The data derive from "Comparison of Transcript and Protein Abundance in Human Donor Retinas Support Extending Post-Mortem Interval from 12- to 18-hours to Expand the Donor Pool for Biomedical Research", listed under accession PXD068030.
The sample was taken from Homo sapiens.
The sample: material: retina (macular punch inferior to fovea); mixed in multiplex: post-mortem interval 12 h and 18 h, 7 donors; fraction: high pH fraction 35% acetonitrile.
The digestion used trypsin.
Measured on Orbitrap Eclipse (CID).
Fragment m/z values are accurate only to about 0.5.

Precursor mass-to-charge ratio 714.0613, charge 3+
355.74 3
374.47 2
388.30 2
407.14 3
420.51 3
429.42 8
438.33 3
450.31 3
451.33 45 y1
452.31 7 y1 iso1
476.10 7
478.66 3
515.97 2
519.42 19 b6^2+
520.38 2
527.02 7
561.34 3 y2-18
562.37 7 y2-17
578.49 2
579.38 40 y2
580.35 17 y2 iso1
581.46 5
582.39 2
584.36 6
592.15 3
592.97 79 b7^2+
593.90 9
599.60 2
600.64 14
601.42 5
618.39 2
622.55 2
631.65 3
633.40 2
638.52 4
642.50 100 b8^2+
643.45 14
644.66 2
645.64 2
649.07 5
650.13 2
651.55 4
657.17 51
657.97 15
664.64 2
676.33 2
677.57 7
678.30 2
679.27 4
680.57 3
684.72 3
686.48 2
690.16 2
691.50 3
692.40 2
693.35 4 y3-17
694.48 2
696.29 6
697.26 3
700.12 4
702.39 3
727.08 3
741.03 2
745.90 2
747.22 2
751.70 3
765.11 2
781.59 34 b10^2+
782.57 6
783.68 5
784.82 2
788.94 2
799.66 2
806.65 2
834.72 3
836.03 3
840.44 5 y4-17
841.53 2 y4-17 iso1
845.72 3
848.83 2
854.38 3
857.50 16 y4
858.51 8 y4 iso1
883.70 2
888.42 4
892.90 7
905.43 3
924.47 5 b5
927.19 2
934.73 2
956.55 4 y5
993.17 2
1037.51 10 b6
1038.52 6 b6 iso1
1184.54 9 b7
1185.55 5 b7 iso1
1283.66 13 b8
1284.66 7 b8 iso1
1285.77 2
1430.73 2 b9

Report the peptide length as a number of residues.
Peptide length = 12 residues.

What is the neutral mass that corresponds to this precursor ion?
By the relation M = (m/z − 1.00728) × 3, M is 2139.162 Da.

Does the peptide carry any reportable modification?
Yes - a TMTpro tag on the N-terminus and a TMTpro tag on K12.

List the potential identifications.
1. (tmtpro)-EFLDDLFVFMQK(tmtpro) (prob. 0.99)

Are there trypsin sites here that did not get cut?
No missed sites.

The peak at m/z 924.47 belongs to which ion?
Peak m/z 924.47 -> b5: the first 5 residues (EFLDD), charge 1+.